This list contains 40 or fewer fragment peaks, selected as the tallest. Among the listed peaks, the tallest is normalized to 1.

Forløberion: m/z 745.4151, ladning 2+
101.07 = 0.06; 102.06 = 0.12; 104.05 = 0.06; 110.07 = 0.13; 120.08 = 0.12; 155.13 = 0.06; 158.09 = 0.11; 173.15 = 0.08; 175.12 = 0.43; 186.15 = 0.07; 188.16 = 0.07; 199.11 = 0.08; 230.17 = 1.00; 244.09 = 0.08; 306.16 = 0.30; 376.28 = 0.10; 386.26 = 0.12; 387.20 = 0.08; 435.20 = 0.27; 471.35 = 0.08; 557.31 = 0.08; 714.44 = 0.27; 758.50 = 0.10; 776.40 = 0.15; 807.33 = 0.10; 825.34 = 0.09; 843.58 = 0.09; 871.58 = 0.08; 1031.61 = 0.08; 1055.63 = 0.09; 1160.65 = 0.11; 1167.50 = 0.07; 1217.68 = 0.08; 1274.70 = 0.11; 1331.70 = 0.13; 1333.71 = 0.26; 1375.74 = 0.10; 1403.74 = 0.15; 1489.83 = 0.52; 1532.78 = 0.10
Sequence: LK(tmt)QDILDEMR
Estimated confidence: secure, 99%
Molecular formula: C61[13C]4H113N16[15N]O20S; Calculated monoisotopic mass: 1488.8173 Da; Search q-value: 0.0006; Protein match: Protein enabled homolog (ENAH, Q8N8S7); Residues: 558-567; Residues whose order the peaks leave open: L1-K2, Q3-D4, I5-D7
Matched peaks:
101.07 = 0.06 (Imm-Q); 102.06 = 0.12 (Imm-E); 104.05 = 0.06 (Imm-M); 110.07 = 0.13 (?); 120.08 = 0.12 (?); 155.13 = 0.06 (?); 158.09 = 0.11 (y1-NH3); 173.15 = 0.08 (?); 175.12 = 0.43 (y1); 186.15 = 0.07 (?); 188.16 = 0.07 (?); 199.11 = 0.08 (?); 230.17 = 1.00 (whole tag); 244.09 = 0.08 (?); 306.16 = 0.30 (y2); 376.28 = 0.10 (?); 386.26 = 0.12 (?); 387.20 = 0.08 (?); 435.20 = 0.27 (y3); 471.35 = 0.08 (b2); 557.31 = 0.08 (?); 714.44 = 0.27 (b4); 758.50 = 0.10 (?); 776.40 = 0.15 (y6); 807.33 = 0.10 (?); 825.34 = 0.09 (?); 843.58 = 0.09 (?); 871.58 = 0.08 (?); 1031.61 = 0.08 (?); 1055.63 = 0.09 (b7); 1160.65 = 0.11 (?); 1167.50 = 0.07 (?); 1217.68 = 0.08 (?); 1274.70 = 0.11 (?); 1331.70 = 0.13 (?); 1333.71 = 0.26 (?); 1375.74 = 0.10 (?); 1403.74 = 0.15 (?); 1489.83 = 0.52 (p); 1532.78 = 0.10 (?)

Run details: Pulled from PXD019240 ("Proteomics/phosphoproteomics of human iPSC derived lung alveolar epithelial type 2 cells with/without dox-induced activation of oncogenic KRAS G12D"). Sample source (organism): Homo sapiens. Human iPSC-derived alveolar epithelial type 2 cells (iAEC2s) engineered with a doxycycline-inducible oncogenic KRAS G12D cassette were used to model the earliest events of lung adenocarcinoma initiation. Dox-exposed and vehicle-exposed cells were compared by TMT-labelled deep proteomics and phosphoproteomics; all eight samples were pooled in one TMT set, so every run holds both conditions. Experimental condition: strain: iPSC line with NKX2-1 GFP and SFTPC tdTomato reporters; material: iPSC-derived alveolar epithelial type 2 cells; genotype: doxycycline-inducible KRAS G12D in AAVS1; extract: whole proteome; tmt mix: doxycycline vs vehicle. Proteins were proteolysed with trypsin. Spectrometer: Q Exactive HF-X. The software merged each recognised isotope cluster into one peak at charge 1.